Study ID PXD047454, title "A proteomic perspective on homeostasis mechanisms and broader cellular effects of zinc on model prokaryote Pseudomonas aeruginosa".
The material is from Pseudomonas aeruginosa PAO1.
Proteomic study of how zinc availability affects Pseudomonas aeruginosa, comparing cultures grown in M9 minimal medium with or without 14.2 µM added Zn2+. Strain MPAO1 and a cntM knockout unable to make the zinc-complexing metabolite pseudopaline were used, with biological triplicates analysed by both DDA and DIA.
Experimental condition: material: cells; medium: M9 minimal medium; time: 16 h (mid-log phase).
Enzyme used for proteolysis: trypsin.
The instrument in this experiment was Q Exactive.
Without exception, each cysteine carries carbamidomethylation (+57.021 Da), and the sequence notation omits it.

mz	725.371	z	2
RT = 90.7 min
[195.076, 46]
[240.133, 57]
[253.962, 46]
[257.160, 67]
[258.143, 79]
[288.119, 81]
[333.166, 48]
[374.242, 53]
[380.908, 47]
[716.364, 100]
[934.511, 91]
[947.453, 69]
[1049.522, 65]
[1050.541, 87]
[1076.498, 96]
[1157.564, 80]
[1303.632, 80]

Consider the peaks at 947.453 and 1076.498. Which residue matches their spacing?
The match is glutamate (E): gap 129.045, residue mass 129.043.

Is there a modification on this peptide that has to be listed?
Modifications to report: none.

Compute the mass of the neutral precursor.
1448.727 Da, i.e. (m/z − 1.00728) × 2.

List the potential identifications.
ETGLDGFRAEVQK
Confidence: 99%

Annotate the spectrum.
716.364: prec-18(2+); 1076.498: b10; 934.511: y8; 288.119: b3; 1157.564: b11-18; 1303.632: b12; 258.143: y2-17; 947.453: b9; 257.160: y2-18; 1049.522: y9; 374.242: y3

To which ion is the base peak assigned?
The peak at m/z 716.364 is assigned to prec-18(2+), which represents the whole peptide after loss of water.

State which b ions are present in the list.
b3, b9, b10 and b12.